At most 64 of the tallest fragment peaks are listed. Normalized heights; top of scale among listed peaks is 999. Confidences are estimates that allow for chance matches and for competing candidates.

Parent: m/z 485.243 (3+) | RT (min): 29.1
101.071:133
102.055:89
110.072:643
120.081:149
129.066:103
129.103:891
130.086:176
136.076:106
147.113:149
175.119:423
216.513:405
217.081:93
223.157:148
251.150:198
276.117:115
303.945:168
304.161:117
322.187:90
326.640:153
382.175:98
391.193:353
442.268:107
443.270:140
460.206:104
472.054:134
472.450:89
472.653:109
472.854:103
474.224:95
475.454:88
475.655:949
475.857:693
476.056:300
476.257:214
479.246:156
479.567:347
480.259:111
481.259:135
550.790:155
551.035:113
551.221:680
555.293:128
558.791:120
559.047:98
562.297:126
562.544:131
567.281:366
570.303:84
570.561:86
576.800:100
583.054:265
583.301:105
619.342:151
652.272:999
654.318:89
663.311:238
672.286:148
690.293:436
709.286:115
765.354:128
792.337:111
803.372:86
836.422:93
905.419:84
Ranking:
- KYEKLETEEER | 90%
Protein: Beta-adrenergic receptor kinase 1 (Grk2, Q99MK8) | Position in protein: 91-101 | Taxon: Mus musculus | Measured neutral mass: 1452.707 Da | Order not shown by the fragments: Y2-K4, E6-E9
Identified fragments:
101.071:133 ?
102.055:89 imm E
110.072:643 ?
120.081:149 ?
129.066:103 ?
129.103:891 ?
130.086:176 ?
136.076:106 imm Y
147.113:149 ?
175.119:423 y1
216.513:405 ?
217.081:93 ?
223.157:148 ?
251.150:198 ?
276.117:115 ?
303.945:168 ?
304.161:117 y2
322.187:90 ?
326.640:153 ?
382.175:98 ?
391.193:353 ?
442.268:107 ?
443.270:140 ?
460.206:104 ?
472.054:134 ?
472.450:89 ?
472.653:109 ?
472.854:103 ?
474.224:95 ?
475.454:88 ?
475.655:949 ?
475.857:693 ?
476.056:300 ?
476.257:214 ?
479.246:156 parent-H2O^3
479.567:347 parent-NH3^3
480.259:111 ?
481.259:135 ?
550.790:155 ?
551.035:113 ?
551.221:680 ?
555.293:128 ?
558.791:120 ?
559.047:98 ?
562.297:126 ?
562.544:131 ?
567.281:366 ?
570.303:84 ?
570.561:86 ?
576.800:100 ?
583.054:265 ?
583.301:105 ?
619.342:151 ?
652.272:999 ?
654.318:89 ?
663.311:238 y10^2
672.286:148 ?
690.293:436 ?
709.286:115 ?
765.354:128 ?
792.337:111 y6
803.372:86 ?
836.422:93 ?
905.419:84 y7
Likely interfering peptide: TDKDTEITC(+57.02)SER [z=3] - 217.08 [b2]; 391.19 [y3]; 460.21 [b4]; 551.22 [y4]; 652.27 [y5]; 690.29 [b6]; 765.35 [y6]

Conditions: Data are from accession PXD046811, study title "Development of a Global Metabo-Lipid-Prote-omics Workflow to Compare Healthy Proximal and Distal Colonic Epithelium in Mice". The sample was prepared from Mus musculus. Recorded for this sample: genotype: wild type; health: healthy. Proteins were subjected to digestion with trypsin. For these measurements the instrument was Q Exactive HF-X and fragmentation was done by HCD.